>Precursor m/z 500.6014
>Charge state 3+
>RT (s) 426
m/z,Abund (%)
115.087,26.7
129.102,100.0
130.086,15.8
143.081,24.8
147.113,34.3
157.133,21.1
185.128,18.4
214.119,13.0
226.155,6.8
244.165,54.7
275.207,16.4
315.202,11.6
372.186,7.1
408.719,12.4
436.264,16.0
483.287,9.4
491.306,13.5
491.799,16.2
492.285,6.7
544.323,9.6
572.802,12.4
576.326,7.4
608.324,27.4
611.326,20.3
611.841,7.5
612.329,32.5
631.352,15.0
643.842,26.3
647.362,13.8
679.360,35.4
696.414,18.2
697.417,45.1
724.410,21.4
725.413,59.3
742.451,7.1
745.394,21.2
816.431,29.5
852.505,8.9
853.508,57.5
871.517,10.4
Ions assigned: 147.113 = y1; 244.165 = y2; 315.202 = y3; 572.802 = y10²⁺; 608.324 = y11²⁺; 643.842 = y12²⁺; 679.360 = y13²⁺; 143.081 = b2; 214.119 = b3; 129.102 = y1-H2O; 130.086 = y1-NH3; 226.155 = y2-H2O; 576.326 = y11-CH4SO²⁺; 611.841 = y12-CH4SO²⁺; 647.362 = y13-CH4SO²⁺; 115.087 = a2
Plausible peptides:
1. AAAAAAEM(+15.99)EKKPAPK - 99%
PTMs: oxidation on M8
Precursor error: +0.7 ppm
Bonds covered: 7 of 14
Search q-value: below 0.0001
Observed mass: 1498.782 Da
Residues whose order the peaks leave open: A6-P12

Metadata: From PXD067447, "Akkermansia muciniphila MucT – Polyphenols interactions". The sample comes from Akkermansia muciniphila ATCC BAA-835. Conditions of this sample: strain: MucT (ATCC BAA-835); material: cells; medium: basal medium; treatment: vehicle control; time: 12 h. Digest: trypsin. Spectra were acquired by HCD fragmentation; the instrument was Orbitrap Exploris 480.